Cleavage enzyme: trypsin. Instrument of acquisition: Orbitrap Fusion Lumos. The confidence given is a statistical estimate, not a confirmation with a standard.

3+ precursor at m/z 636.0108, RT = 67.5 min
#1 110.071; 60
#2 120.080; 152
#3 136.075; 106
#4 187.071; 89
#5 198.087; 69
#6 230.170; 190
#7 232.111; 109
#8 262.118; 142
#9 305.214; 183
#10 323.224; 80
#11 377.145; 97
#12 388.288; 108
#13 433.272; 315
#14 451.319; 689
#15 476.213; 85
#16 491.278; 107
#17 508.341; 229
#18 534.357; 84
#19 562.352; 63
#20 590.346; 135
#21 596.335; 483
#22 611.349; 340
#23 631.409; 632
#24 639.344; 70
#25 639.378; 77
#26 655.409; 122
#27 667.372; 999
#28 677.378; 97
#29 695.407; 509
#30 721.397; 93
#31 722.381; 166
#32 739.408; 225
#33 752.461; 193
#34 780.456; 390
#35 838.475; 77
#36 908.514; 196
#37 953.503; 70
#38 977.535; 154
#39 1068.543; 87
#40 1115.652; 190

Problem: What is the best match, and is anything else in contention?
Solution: [TMTpro]-QYALQC[Carbamidomethyl]VQC[Carbamidomethyl]K[TMTpro]
Est. probability: 99%

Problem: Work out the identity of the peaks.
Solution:
136.075 → imm Y
305.214 → cleaved tag
433.272 → b1
451.319 → y1
596.335 → b2
611.349 → y2
639.378 → a3
667.372 → b3
721.397 → y3-H2O
722.381 → y3-NH3
739.408 → y3
752.461 → a4
780.456 → b4
838.475 → y4
908.514 → b5
1068.543 → b6

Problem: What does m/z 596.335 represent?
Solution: Ion: b2. m/z: 596.335. Corresponds to the first 2 residues (QY), charge 1+.

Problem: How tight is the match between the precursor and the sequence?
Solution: Theoretical m/z 636.0105; mass error +0.4 ppm.

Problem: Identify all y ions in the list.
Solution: y1, y2, y3 and y4.